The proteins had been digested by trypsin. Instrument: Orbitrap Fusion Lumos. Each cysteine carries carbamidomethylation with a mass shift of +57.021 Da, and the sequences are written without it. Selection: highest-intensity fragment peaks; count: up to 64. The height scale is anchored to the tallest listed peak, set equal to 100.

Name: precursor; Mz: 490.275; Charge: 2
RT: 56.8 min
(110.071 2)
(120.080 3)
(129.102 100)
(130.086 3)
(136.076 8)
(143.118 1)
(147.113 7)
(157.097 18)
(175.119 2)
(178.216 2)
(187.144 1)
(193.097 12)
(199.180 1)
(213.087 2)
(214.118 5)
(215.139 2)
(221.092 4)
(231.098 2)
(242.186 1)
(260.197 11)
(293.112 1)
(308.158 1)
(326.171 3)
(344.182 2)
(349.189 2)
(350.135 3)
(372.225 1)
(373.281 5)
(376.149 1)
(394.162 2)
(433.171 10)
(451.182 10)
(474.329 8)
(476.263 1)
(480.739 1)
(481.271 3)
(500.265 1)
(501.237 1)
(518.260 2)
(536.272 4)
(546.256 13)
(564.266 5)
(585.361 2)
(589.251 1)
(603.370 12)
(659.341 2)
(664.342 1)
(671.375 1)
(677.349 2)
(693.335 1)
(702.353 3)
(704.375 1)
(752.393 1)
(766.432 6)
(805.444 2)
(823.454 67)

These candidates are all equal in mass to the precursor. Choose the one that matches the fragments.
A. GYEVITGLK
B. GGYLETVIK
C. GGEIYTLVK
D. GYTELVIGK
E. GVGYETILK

The peptide is GVGYETILK (E). Match counts for b and y ions: 4 for A, 2 for B, 1 for C, 4 for D and 9 for E.

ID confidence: 0.99
Fragment assignments:
* 147.113 = y1
* 260.197 = y2
* 373.281 = y3
* 474.329 = y4
* 603.370 = y5
* 766.432 = y6
* 823.454 = y7
* 157.097 = b2
* 214.118 = b3
* 130.086 = y1-17
* 242.186 = y2-18
* 585.361 = y5-18
* 805.444 = y7-18
* 129.102 = a2
* 481.271 = precursor-18^2
* 187.144 = internal-TI-28
* 193.097 = internal-GY-28
* 213.087 = internal-ET-18
* 215.139 = internal-TI
* 221.092 = internal-GY
* 231.098 = internal-ET
* 293.112 = internal-YE
* 326.171 = internal-ETI-18
* 344.182 = internal-ETI
* 350.135 = internal-GYE
* 376.149 = internal-YET-18
* 394.162 = internal-YET
* 451.182 = internal-GYET
* 136.076 = Imm-Y